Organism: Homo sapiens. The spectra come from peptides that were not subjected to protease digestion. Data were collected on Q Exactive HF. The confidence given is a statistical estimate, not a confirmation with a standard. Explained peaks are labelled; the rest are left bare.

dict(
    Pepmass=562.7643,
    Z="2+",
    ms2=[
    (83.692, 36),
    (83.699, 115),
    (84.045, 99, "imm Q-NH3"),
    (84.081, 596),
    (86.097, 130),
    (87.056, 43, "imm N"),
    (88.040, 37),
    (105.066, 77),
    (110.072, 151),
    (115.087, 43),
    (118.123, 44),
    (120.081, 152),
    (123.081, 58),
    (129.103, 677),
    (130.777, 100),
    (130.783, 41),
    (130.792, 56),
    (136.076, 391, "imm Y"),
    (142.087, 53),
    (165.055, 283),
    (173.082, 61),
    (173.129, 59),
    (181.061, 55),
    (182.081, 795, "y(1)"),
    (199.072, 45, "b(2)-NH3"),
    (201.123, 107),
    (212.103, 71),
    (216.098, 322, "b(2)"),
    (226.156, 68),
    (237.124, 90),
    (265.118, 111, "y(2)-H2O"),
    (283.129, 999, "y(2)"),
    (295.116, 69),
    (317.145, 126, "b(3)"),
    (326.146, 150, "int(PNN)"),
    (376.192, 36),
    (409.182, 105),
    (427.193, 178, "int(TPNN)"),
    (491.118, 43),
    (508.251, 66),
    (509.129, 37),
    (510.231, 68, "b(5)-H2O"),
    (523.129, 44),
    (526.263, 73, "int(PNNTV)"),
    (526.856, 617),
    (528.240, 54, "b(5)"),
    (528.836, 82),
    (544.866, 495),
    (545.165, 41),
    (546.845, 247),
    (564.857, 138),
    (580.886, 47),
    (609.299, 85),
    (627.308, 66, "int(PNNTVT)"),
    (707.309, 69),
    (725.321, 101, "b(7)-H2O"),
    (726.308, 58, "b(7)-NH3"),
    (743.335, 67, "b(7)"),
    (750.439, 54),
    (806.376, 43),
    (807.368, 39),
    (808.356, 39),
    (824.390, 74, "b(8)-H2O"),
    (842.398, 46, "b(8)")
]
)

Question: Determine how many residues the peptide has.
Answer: 10 residues in total.

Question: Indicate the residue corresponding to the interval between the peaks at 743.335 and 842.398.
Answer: The gap comes to 99.063. The residue that fits is valine (V), residue mass 99.068.

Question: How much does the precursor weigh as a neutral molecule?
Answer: Taking the proton mass 1.00728 off the m/z and then multiplying by 2 gives 1123.514 Da.

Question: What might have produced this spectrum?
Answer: SQTPNNTVTY - 0.99

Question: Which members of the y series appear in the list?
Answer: y1 and y2.

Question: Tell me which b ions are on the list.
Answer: b2, b3, b5, b7 and b8.

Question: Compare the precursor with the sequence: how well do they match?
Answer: The calculated m/z equals 562.7646; accordingly, the error equals -0.5 ppm.

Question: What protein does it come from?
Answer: E3 ubiquitin-protein ligase RLIM (RLIM, Q9NVW2), residues 347 to 356.